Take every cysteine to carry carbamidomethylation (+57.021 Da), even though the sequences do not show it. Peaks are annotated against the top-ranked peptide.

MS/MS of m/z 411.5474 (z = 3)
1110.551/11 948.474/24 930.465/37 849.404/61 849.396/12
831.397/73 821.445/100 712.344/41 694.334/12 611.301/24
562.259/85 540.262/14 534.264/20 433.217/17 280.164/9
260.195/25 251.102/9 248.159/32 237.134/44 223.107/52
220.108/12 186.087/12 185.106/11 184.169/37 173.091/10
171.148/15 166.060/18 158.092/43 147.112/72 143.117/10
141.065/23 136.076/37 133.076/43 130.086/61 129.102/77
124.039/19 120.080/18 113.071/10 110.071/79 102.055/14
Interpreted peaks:
- 147.112: y1 +K
- 248.159: y2 +T
- 540.262: y4 +EY
- 611.301: y5 +A
- 712.344: y6 +T
- 849.404: y7 +H
- 948.474: y8 +V
- 186.087: b2 +NA
- 129.102: y1-18
- 130.086: y1-17
- 694.334: y6-18
- 831.397: y7-18
- 930.465: y8-18
- 158.092: a2
- 173.091: int TA
- 237.134: int VH
- 102.055: immonium E
- 110.071: immonium H
- 136.076: immonium Y
ID: NAVVHTAEYTK, probability 99%
PTMs: none; Chemical formula: C54H85N15O18; Explained intensity: 58%; Bond coverage: 8 of 10; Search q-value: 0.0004; Order not fixed by the main ion series: N1-A2, E8-Y9

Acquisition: Source organism: Saccharomycopsis capsularis. Recorded for this sample: strain: NRRL Y-17639; genotype: tRNA-Leu(CAG) deletion; material: cells; treatment: sporulation condition; medium: YM agar; time: 24 days at 25 °C. For digestion, trypsin was used. Spectra were acquired on Q Exactive. The peak lists were processed by MaxQuant, which moves fragments of known charge to their 1+ m/z.